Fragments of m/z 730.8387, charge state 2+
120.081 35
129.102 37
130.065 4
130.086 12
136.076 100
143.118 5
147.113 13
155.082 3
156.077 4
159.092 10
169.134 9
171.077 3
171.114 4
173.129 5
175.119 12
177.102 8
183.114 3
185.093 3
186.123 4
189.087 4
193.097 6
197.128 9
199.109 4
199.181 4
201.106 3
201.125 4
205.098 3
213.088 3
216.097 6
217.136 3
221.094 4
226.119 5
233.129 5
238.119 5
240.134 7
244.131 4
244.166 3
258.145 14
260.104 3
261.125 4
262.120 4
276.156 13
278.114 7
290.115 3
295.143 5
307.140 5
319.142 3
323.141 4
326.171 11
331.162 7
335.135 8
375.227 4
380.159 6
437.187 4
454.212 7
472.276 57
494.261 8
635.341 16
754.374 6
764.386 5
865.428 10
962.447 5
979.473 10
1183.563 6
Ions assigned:
147.11 → y(1) +K
276.16 → y(2) +E
375.23 → y(3) +V
472.28 → y(4) +P
635.34 → y(5) +Y
764.39 → y(6) +E
865.43 → y(7) +T
979.47 → y(8) +N
1183.56 → y(10) +GF
278.11 → b(3) +GGY
335.14 → b(4) +G
129.10 → y(1)-18
130.09 → y(1)-17
258.15 → y(2)-18
962.45 → y(8)-17
260.10 → b(3)-18
307.14 → a(4)
169.13 → int(PV-28)
177.10 → int(GF-28)
193.10 → int(GY-28)
197.13 → int(PV)
205.10 → int(GF)
216.10 → int(NT)
221.09 → int(GY)
233.13 → int(YP-28)
261.13 → int(YP)
262.12 → int(FN)
319.14 → int(GFN)
326.17 → int(PVE)
120.08 → immonium F
136.08 → immonium Y
Peptide call: GGYGFNTEYPVEK (prob. 99%)
Molecular formula: C67H93N15O22
Calculated mass: 1459.6620 Da
Bond coverage: 10 of 12
Taxon: Mus musculus
Measured neutral mass: 1459.663 Da
Specificity: one end was not made by the enzyme

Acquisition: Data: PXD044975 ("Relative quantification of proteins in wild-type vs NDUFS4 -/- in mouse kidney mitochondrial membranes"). Material from Mus musculus was analysed. The digestion used trypsin. Note that the data were acquired on Q Exactive HF with HCD fragmentation.